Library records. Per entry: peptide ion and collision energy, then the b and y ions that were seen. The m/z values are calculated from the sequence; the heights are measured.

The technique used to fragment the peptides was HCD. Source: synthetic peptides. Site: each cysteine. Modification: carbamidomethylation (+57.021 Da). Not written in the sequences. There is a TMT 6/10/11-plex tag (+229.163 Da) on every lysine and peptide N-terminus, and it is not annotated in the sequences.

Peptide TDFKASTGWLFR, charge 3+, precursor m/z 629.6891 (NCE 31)
175.12 571 "y1" | 446.24 714 "b2" | 633.86 285 "b8²⁺" |
721.41 999 "y10²⁺" | 726.90 571 "b9²⁺" | 778.92 143 "y11²⁺" |
779.42 143 "y6" | 783.44 714 "b10²⁺" | 856.97 571 "b11²⁺"

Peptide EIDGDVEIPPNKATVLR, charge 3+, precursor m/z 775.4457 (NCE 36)
175.12 320 "y1" | 288.20 20 "y2" | 359.21 180 "b1" |
387.27 10 "y3" | 458.81 10 "y6²⁺" | 472.30 90 "b2" |
488.32 20 "y4" | 559.36 40 "y5" | 564.36 90 "y8²⁺" |
587.32 310 "b3" | 612.88 999 "y9²⁺" | 644.35 50 "b4" |
669.43 140 "y10²⁺" | 733.95 20 "y11²⁺" | 759.37 569 "b5" |
783.48 120 "y12²⁺" | 858.44 270 "b6" | 869.51 120 "y14²⁺" |
883.49 30 "b12²⁺" | 927.02 40 "y15²⁺" | 969.53 30 "b14²⁺" |
983.56 40 "y16²⁺" | 987.48 759 "b7" | 1019.07 30 "b15²⁺" |
1100.57 240 "b8" | 1127.71 220 "y8" | 1224.76 699 "y9" |
1337.85 40 "y10"

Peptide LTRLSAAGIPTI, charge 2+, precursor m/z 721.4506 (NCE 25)
233.15 50 "y2" | 330.20 999 "y3" | 343.25 30 "b1" |
471.80 20 "b7²⁺" | 500.31 30 "y5" | 556.85 539 "b9²⁺" |
605.38 120 "b10²⁺" | 642.38 10 "y7" | 655.90 250 "b11²⁺" |
942.59 10 "b7" | 999.61 10 "b8" | 1112.70 260 "b9"

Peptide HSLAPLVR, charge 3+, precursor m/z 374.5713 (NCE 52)
175.12 779 "y1" | 184.12 480 "b1²⁺" | 227.63 100 "b2²⁺" |
242.67 20 "y4²⁺" | 274.19 190 "y2" | 367.23 999 "b1" |
387.27 230 "y3" | 454.26 320 "b2" | 484.32 140 "y4" |
555.36 10 "y5" | 567.35 10 "b3"